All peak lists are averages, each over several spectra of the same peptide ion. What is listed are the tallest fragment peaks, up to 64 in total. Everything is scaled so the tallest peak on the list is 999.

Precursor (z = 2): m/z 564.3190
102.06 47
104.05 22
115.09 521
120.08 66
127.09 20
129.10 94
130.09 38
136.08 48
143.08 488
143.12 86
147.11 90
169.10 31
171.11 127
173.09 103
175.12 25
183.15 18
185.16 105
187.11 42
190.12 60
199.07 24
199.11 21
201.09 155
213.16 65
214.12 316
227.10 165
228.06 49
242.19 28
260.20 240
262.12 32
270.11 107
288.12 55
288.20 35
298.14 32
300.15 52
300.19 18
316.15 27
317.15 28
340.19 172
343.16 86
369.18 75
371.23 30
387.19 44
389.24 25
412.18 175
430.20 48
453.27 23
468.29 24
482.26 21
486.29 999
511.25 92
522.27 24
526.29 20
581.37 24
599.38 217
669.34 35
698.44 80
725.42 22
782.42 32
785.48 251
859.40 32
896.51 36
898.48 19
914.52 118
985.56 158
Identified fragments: y1 = 147.11, y2 = 260.20, y3 = 389.24, y4 = 486.29, y5 = 599.38, y5(2+) = 300.19, y6 = 698.44, y7 = 785.48, y8 = 914.52, y9 = 985.56, b1 = 143.08, b2 = 214.12, b3 = 343.16, b4 = 430.20, y1-H2O = 129.10, y1-NH3 = 130.09, y2-H2O = 242.19, y3-H2O = 371.23, y4-H2O = 468.29, y5-H2O = 581.37, y8-H2O = 896.51, b4-H2O = 412.18, b5-H2O = 511.25, a1 = 115.09, internal-SV-H2O = 169.10, internal-AE-CO = 173.09, internal-VI-CO = 185.16, internal-SV = 187.11, internal-PE-CO = 199.11, internal-AE = 201.09, internal-VI = 213.16, internal-PE = 227.10, internal-AES-H2O = 270.11, internal-AES = 288.12, internal-ESV-H2O = 298.14, internal-ESV = 316.15, internal-IPE = 340.19, internal-AESV = 387.19, internal-IPEI = 453.27, Imm-E = 102.06
Assignment: (carb)-VAESVIPEIK
Est. probability: 99%
Mods: carbamylation on the N-terminus; Formula: C50H86N12O17; Theoretical neutral mass: 1126.6234 Da; Cleavages seen: 9 of 9; Protein's organism: Escherichia coli; Residues whose order the peaks leave open: none

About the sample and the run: Species: Escherichia coli. For these spectra the fragmentation method was HCD.